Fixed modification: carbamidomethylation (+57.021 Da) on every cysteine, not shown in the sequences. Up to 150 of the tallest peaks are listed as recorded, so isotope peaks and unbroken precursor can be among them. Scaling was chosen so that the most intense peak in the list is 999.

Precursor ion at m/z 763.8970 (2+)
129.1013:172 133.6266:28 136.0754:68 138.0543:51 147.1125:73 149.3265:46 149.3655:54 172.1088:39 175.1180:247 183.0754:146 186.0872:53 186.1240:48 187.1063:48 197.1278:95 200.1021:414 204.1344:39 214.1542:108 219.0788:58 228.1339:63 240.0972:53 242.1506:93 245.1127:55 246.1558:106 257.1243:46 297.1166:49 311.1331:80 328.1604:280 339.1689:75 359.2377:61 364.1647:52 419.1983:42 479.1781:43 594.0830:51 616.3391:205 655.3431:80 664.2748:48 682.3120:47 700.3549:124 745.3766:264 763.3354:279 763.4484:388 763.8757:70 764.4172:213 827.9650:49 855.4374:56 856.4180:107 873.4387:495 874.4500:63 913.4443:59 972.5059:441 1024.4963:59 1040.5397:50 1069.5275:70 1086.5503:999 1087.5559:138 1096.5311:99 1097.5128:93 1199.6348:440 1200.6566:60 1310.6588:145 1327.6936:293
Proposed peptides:
1) AQQINVQEQEIAR | firm
Modifications: none | Theoretical neutral mass: 1525.7849 Da | Matched intensity: 64% | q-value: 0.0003 | Observed mass: 1525.779 Da
Peak annotations:
- a2, 172.1088
- y1, 175.1180
- b2-17, 183.0754
- b2, 200.1021
- internal-QI-28, 214.1542
- internal-IN, 228.1339
- internal-QI, 242.1506
- y2, 246.1558
- internal-QQ, 257.1243
- b3-17, 311.1331
- b3, 328.1604
- y3, 359.2377
- y5, 616.3391
- y11-18^2, 655.3431
- y6, 745.3766
- y7-17, 856.4180
- y7, 873.4387
- y8, 972.5059
- y9-17, 1069.5275
- y9, 1086.5503
- y9 isotope, 1087.5559
- y10, 1199.6348
- y11-17, 1310.6588
- y11, 1327.6936

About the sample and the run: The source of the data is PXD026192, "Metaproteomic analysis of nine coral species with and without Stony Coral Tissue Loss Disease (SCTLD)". Conditions of this sample: organism: Dichocoenia stokesii; material: coral nubbin (tissue with skeleton). Proteolysis was carried out with trypsin. Data acquired on Orbitrap Fusion Lumos.